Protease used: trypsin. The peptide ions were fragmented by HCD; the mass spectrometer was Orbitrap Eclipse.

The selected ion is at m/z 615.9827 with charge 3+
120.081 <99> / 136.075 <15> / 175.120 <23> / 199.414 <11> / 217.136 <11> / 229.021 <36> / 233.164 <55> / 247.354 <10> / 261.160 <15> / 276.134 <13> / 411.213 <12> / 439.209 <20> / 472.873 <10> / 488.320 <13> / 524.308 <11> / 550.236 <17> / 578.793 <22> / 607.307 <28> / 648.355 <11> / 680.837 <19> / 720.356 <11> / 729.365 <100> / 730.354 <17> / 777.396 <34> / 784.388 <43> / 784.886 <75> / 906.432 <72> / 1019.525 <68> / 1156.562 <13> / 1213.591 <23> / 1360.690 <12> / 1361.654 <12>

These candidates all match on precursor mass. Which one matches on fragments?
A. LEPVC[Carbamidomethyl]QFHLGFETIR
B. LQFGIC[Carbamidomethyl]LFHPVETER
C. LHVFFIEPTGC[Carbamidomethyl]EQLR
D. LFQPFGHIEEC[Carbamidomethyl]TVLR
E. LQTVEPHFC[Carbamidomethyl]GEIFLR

Option D. Count of matched b and y ions: 1 for A, 3 for B, 1 for C, 14 for D and 1 for E.

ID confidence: confident
Fragment matches: y1 +R at 175.120, y4 +TVL at 488.320, y5 +C[Carbamidomethyl] at 648.355, y6 +E at 777.396, y7 +E at 906.432, y8 +I at 1019.525, y9 +H at 1156.562, y9 2+ at 578.793, y10 +G at 1213.591, y10 2+ at 607.307, y11 +F at 1360.690, y11 2+ at 680.837, y12 2+ +P at 729.365, b2 +LF at 261.160, y12-H2O 2+ at 720.356, y13-H2O 2+ at 784.388, y13-NH3 2+ at 784.886, a2 at 233.164, int FQ at 276.134, int PFGH at 439.209, F immonium at 120.081